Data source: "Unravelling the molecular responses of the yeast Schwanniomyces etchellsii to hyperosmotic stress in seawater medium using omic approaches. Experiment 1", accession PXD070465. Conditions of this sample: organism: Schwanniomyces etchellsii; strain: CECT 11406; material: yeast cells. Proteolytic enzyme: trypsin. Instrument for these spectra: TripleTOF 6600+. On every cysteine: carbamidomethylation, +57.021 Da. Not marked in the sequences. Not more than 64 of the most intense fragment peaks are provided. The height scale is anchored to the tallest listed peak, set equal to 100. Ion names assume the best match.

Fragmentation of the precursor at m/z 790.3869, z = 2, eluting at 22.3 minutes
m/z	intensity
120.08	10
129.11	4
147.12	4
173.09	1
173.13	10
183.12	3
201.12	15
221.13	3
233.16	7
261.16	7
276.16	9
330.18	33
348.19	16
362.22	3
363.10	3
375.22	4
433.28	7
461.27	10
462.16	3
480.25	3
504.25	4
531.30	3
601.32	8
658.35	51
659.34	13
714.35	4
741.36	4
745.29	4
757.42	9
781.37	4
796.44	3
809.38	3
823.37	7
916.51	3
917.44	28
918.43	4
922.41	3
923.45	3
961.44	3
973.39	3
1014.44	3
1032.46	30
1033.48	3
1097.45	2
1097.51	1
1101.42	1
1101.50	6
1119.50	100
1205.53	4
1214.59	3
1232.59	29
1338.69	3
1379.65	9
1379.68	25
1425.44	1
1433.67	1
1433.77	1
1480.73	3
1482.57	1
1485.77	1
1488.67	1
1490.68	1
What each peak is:
- 120.08: Imm-F
- 173.13: a2
- 201.12: b2
- 276.16: y2
- 330.18: b3-18
- 348.19: b3
- 363.10: int. SDC
- 375.22: y3
- 433.28: a4
- 461.27: b4
- 462.16: int. SDCV
- 601.32: y5
- 658.35: y6
- 757.42: y7
- 781.37: precursor-18^2
- 823.37: b7
- 917.44: y8
- 961.44: b9-18
- 1014.44: y9-18
- 1032.46: y9
- 1101.50: y10-18
- 1119.50: y10
- 1205.53: b11
- 1214.59: y11-18
- 1232.59: y11
- 1379.65: y12
- 1433.67: b13
Matches:
1. VTFLSDCVGPEVEK (99%)
Monoisotopic mass: 1578.7600 Da
Mass error: -0.5 ppm
Explained intensity: 75%
Cleavages seen: 11 of 13
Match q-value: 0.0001